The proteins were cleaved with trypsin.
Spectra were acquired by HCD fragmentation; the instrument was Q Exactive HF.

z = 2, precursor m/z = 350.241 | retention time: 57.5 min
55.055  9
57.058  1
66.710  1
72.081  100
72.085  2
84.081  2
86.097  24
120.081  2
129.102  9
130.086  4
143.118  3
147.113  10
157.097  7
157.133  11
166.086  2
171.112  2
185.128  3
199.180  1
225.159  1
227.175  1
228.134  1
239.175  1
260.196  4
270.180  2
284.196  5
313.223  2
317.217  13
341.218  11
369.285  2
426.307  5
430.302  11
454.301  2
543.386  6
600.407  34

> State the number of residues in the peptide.
Peptide length = 7 residues.

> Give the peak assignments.
ion	m/z
V immonium	72.081
y6	600.407
L/I immonium	86.097
y3	317.217
internal-GLLG	341.218
y4	430.302
y1	147.113
a2	129.102
b2	157.097
y5	543.386
internal-GLL	284.196
y1-17	130.086
y2	260.196
internal-GL-28	143.118
K-17 immonium	84.081
b3	270.180
internal-GL	171.112
internal-LL-28	199.180
internal-LL	227.175

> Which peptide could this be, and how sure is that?
* VGLLGIK (confidence 0.99)

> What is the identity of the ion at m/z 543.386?
mz=543.386; ion=y5; description=the last 5 residues (LLGIK), charge 1+

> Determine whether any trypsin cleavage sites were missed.
Zero.

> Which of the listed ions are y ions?
y1, y2, y3, y4, y5 and y6.

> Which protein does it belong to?
Small ribosomal subunit protein uS3 (rpsC, D8E055), residues 192 to 198.